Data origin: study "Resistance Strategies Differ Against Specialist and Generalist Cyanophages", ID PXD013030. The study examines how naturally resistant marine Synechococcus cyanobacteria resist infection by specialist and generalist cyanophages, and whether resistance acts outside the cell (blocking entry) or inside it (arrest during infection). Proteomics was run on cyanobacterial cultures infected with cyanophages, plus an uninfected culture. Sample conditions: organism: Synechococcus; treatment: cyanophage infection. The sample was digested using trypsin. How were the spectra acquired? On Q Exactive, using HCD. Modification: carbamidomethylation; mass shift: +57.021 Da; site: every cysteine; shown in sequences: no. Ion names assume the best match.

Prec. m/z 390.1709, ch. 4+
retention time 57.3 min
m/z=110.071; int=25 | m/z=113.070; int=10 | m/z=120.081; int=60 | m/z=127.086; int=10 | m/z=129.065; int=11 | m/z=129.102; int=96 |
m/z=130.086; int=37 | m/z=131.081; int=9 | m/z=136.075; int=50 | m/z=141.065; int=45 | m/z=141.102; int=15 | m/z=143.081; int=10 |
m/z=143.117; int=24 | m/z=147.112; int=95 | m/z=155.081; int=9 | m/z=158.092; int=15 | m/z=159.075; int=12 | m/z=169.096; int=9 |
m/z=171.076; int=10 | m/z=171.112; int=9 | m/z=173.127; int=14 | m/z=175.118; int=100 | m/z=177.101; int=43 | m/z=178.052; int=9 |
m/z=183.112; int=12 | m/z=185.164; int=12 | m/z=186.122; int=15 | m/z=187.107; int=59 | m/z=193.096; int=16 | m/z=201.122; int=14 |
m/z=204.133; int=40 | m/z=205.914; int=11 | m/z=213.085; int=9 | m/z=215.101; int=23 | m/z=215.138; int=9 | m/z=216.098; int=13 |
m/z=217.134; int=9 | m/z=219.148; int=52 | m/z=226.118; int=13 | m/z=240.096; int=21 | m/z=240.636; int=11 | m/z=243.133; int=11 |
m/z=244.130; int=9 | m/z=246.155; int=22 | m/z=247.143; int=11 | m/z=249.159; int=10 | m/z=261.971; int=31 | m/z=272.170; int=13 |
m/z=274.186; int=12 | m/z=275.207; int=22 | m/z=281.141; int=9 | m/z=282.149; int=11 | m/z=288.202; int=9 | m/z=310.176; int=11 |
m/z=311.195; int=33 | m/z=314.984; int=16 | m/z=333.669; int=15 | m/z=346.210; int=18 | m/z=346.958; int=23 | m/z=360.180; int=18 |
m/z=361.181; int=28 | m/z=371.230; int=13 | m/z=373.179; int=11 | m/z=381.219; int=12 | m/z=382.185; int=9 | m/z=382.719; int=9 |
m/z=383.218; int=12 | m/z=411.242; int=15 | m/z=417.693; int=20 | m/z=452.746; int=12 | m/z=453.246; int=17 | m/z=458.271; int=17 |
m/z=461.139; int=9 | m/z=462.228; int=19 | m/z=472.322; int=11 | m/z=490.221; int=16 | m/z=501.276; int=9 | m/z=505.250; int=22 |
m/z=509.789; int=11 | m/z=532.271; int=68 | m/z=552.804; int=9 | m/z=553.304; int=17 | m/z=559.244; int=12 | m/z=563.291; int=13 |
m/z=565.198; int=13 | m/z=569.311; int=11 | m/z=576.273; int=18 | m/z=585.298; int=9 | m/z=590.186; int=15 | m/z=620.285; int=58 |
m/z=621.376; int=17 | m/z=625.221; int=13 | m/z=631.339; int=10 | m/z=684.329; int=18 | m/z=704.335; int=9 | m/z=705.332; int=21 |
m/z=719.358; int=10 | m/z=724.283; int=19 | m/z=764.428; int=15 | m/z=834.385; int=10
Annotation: 110.071 imm. H, 129.102 y_1-H2O, 130.086 y_1-NH3, 147.112 y_1, 187.107 y_3-NH3++, 244.130 y_4-H2O++, 275.207 y_2, 360.180 y_6++, 417.693 y_7++, 620.285 y_5, 625.221 b_6, 719.358 y_6, 724.283 b_7, 834.385 y_7
ID: DGDHAEVDVDDDKK
Confidence: strong
Elemental formula: C62H96N18O29; Calculated monoisotopic mass: 1556.6591 Da; Matched intensity: 24%; Bond coverage: 6 of 13; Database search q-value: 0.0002; Measured neutral mass: 1556.654 Da